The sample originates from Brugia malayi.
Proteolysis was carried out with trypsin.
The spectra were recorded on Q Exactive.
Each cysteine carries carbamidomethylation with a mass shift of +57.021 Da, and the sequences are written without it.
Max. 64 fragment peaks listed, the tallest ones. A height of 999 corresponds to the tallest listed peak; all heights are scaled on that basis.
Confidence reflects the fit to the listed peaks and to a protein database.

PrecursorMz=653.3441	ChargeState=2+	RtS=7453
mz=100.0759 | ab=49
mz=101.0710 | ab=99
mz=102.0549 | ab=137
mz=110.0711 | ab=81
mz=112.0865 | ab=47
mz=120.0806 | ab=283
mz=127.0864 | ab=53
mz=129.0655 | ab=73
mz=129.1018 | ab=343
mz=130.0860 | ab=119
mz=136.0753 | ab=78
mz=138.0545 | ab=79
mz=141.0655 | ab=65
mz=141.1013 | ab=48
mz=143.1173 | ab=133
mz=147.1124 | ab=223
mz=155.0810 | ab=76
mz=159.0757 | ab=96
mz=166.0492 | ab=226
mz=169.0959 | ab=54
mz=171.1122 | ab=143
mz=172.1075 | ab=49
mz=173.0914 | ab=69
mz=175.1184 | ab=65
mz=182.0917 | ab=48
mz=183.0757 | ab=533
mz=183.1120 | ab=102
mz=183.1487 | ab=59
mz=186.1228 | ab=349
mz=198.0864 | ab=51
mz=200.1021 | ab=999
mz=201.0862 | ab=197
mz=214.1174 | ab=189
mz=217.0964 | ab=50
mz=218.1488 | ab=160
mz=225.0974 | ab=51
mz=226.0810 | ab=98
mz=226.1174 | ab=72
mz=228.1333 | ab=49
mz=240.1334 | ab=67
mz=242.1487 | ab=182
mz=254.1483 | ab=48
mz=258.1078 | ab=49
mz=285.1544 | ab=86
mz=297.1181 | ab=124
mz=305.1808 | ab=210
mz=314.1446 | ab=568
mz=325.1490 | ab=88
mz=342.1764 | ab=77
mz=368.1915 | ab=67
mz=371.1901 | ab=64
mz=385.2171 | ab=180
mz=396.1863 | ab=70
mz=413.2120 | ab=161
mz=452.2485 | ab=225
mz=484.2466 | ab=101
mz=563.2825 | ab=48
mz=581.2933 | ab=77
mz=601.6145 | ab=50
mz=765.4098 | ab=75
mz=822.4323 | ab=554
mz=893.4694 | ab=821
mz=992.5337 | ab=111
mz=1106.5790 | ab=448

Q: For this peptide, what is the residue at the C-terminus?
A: K, lysine.

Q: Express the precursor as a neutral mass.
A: Take the m/z, subtract 1.00728, multiply what remains by 2, and you get 1304.674 Da.

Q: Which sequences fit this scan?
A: AQNVAGLAEFSAK
Estimated probability: 99%
Not ruled out: none found

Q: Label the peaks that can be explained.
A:
- Q immonium, 101.0710
- E immonium, 102.0549
- F immonium, 120.0806
- internal AG, 129.0655
- y(1)-H2O, 129.1018
- y(1)-NH3, 130.0860
- internal SA-H2O, 141.0655
- internal VA-CO, 143.1173
- y(1), 147.1124
- internal SA, 159.0757
- internal VA, 171.1122
- a(2), 172.1075
- internal AE-CO, 173.0914
- b(2)-H2O, 182.0917
- b(2)-NH3, 183.0757
- internal NV-CO, 186.1228
- b(2), 200.1021
- internal AE, 201.0862
- internal NV, 214.1174
- y(2), 218.1488
- internal VAG, 228.1333
- internal AGL, 242.1487
- internal NVA, 285.1544
- b(3)-NH3, 297.1181
- y(3), 305.1808
- b(3), 314.1446
- internal QNV, 342.1764
- internal GLAE, 371.1901
- a(4), 385.2171
- b(4)-NH3, 396.1863
- b(4), 413.2120
- y(4), 452.2485
- b(5), 484.2466
- y(5)-H2O, 563.2825
- y(5), 581.2933
- y(7), 765.4098
- y(8), 822.4323
- y(9), 893.4694
- y(10), 992.5337
- y(11), 1106.5790

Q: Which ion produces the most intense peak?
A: m/z 200.1021 is identified as b(2), representing the first 2 residues (AQ), charge 1+.

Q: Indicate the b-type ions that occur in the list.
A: b2, b3, b4 and b5.

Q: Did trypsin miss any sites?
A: None.